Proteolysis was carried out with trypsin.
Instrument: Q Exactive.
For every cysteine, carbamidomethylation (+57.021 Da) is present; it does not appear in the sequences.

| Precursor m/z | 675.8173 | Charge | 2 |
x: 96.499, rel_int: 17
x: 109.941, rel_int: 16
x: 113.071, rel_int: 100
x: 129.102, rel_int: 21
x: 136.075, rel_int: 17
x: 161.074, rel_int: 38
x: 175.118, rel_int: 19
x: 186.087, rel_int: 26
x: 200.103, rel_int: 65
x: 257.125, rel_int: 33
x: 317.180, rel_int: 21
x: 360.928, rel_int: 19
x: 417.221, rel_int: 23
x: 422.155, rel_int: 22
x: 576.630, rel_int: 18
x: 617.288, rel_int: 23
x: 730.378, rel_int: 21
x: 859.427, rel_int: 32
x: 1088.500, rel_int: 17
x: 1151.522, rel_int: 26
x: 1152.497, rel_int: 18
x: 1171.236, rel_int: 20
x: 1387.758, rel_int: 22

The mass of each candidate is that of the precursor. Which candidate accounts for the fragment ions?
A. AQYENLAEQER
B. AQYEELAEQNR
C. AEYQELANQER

Select B (AQYEELAEQNR).

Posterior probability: 0.99
Peak identities: 136.075 = immonium Y, 175.118 = y1, 200.103 = b2, 417.221 = y3, 422.155 = internal YEE, 617.288 = y5, 730.378 = y6, 859.427 = y7, 1151.522 = y9